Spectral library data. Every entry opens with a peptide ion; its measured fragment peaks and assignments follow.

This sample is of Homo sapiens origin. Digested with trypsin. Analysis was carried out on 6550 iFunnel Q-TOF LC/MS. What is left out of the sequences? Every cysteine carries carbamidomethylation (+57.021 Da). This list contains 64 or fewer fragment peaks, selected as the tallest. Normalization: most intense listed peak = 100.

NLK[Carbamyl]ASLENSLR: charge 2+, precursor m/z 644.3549
[120.0765, 8];
[127.0862, 24];
[129.1014, 10];
[143.1180, 8];
[144.1139, 21];
[185.0918, 11];
[200.1378, 34] <a2>;
[201.1241, 11] <int. SL>;
[230.1625, 10];
[235.1059, 15];
[244.0920, 13] <int. EN>;
[264.1638, 12];
[288.2029, 24] <y2>;
[311.1393, 9];
[354.2088, 9];
[366.2068, 11] <y6^2>;
[382.2032, 11] <b3-NH3>;
[384.2223, 20];
[399.2349, 55] <b3>;
[400.2259, 9] <b7^2>;
[403.2021, 13];
[425.2599, 7];
[470.2655, 13] <b4>;
[471.2778, 12];
[472.2399, 15];
[472.2638, 9];
[489.2765, 9] <y4>;
[502.2662, 9];
[513.7654, 10];
[522.2744, 12] <y9-NH3^2>;
[530.3084, 9];
[530.7856, 29] <y9^2>;
[563.6854, 9];
[575.2895, 11];
[579.2888, 7];
[583.8109, 9];
[587.3267, 12] <y10^2>;
[591.7510, 14];
[592.3273, 16];
[618.3168, 25] <y5>;
[619.3298, 10];
[622.8506, 29];
[623.3426, 13];
[626.8306, 9];
[634.8852, 13];
[635.8325, 13] <parent-NH3^2>;
[639.1332, 11];
[648.3019, 8];
[755.7944, 9];
[793.9395, 10];
[800.4262, 9] <y7-H2O>;
[807.9316, 10];
[808.4386, 15];
[808.8555, 12];
[818.4345, 88] <y7>;
[819.4247, 18];
[856.3658, 8];
[889.4698, 100] <y8>;
[899.4335, 15];
[917.9486, 16];
[933.3918, 10];
[1003.5529, 17];
[1044.5452, 8];
[1060.5687, 28] <y9>
Est. probability: 90%